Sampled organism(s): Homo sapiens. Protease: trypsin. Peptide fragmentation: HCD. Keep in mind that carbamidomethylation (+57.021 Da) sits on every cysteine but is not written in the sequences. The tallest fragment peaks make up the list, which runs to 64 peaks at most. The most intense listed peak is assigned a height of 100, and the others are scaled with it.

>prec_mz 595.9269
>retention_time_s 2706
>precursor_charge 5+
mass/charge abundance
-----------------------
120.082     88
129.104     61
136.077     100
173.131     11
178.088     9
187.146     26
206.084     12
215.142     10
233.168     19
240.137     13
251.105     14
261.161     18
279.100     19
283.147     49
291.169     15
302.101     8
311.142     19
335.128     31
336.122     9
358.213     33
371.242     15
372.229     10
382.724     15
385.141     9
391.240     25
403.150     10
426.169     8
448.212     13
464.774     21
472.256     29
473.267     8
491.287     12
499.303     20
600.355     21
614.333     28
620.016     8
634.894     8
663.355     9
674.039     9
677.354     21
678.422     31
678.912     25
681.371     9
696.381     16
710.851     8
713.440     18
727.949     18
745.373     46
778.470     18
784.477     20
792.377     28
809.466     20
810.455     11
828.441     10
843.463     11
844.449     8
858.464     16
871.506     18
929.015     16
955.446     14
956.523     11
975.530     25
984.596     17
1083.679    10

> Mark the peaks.
136.077 is Imm-Y, 120.082 is Imm-F, 129.104 is y1-H2O, 358.213 is y3, 472.256 is y4, 600.355 is y5, 784.477 is y7, 809.466 is b6, 713.440 is y6, 727.949 is y14(2+), 261.161 is y2, 871.506 is y17(2+), 778.470 is y15(2+), 984.596 is y9, 696.381 is b5, 929.015 is y18(2+), 240.137 is b2-H2O, 372.229 is int(VSGK), 403.150 is int(DGET), 1083.679 is y10, 336.122 is int(YDG), 674.039 is y19(3+), 302.101 is int(DGE), 426.169 is int(FYD), 634.894 is y12(2+), 710.851 is b11(2+)

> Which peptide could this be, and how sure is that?
KEKYFLFYDGETVSGKVSLALKNPNK
P(correct): 0.99

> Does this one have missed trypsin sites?
4, located after K1, K3, K16 and K22.